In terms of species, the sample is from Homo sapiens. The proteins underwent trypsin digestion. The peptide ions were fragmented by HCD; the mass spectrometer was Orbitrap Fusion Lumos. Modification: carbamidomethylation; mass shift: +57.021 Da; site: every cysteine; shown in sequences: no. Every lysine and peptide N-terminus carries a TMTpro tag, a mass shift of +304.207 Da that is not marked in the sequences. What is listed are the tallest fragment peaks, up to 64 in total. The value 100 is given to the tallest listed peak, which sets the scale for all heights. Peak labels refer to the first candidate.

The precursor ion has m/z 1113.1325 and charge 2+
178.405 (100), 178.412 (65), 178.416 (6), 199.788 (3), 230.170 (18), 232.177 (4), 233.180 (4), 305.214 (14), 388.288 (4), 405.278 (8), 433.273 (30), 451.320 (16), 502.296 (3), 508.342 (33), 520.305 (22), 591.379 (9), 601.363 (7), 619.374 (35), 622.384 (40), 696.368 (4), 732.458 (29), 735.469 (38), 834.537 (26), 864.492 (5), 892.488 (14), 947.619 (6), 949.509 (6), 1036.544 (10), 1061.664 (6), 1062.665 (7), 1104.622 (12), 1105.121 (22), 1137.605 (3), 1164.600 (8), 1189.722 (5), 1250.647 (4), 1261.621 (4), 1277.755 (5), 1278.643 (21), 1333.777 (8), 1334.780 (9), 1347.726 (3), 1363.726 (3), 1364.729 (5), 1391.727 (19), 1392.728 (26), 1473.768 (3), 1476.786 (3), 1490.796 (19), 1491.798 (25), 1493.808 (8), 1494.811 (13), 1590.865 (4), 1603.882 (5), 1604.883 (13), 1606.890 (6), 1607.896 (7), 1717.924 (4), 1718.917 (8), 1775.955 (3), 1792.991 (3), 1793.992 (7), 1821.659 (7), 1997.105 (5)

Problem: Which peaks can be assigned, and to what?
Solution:
  451.320 y(1) +K
  508.342 y(2) +G
  622.384 y(3) +N
  735.469 y(4) +L
  834.537 y(5) +V
  947.619 y(6) +I
  1061.664 y(7) +N
  1189.722 y(8) +Q
  1333.777 y(10) +GS
  1493.808 y(11) +C
  1606.890 y(12) +L
  1792.991 y(14) +SV
  433.273 b(1) +Q
  520.305 b(2) +S
  619.374 b(3) +V
  732.458 b(4) +L
  892.488 b(5) +C
  949.509 b(6) +G
  1036.544 b(7) +S
  1164.600 b(8) +Q
  1278.643 b(9) +N
  1391.727 b(10) +I
  1490.796 b(11) +V
  1603.882 b(12) +L
  1717.924 b(13) +N
  1476.786 y(11)-NH3
  1775.955 y(14)-NH3
  502.296 b(2)-H2O
  601.363 b(3)-H2O
  1261.621 b(9)-NH3
  1473.768 b(11)-NH3
  405.278 a(1)
  591.379 a(3)
  864.492 a(5)
  1250.647 a(9)
  1363.726 a(10)
  1104.622 precursor-NH3²⁺
  305.214 whole tag
  1062.665 y(7) isotope
  1105.121 precursor-NH3²⁺ isotope
  1334.780 y(10) isotope
  1364.729 a(10) isotope
  1392.728 b(10) isotope
  1491.798 b(11) isotope
  1494.811 y(11) isotope
  1607.896 y(12) isotope

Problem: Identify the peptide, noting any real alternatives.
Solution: QSVLCGSQNIVLNGK
Reliability: 99%